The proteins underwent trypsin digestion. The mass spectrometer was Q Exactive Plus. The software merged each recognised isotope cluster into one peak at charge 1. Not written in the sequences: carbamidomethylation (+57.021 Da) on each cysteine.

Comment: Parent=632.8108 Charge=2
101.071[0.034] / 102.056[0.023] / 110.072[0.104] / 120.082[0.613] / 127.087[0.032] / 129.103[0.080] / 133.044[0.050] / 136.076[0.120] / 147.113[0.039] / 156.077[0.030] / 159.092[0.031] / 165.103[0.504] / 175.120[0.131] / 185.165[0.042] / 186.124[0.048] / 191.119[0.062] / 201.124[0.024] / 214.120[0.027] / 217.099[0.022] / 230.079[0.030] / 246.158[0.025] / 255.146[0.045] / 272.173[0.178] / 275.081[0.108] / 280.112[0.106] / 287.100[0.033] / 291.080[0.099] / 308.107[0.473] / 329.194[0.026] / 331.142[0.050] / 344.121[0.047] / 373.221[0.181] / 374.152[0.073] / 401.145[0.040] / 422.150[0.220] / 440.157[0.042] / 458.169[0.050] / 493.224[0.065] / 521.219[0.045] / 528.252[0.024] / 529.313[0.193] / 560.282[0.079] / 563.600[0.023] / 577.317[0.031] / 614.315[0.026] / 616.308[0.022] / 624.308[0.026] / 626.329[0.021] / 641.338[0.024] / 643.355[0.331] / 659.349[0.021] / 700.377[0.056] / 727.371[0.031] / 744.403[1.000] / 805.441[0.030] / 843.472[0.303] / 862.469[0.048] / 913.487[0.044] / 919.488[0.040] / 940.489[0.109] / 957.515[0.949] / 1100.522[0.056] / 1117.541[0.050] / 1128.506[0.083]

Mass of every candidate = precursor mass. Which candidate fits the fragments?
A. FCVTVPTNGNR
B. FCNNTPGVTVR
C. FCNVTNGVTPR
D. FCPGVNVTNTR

Candidate C. Number of matched b and y ions: 4 for A, 6 for B, 12 for C and 4 for D.

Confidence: 99%
Peak identities:
ion	m/z
F immonium	120.082
C(cam) immonium	133.044
y1	175.120
internal NV-CO	186.124
internal VT	201.124
internal NV	214.120
y2-NH3	255.146
y2	272.173
internal CN	275.081
a2	280.112
b2	308.107
y3	373.221
internal CNV	374.152
b3	422.150
a4	493.224
b4	521.219
y5	529.313
y6-NH3	626.329
y6	643.355
y7-NH3	727.371
y7	744.403
y8	843.472
y9-NH3	940.489
y9	957.515
y10-NH3	1100.522
y10	1117.541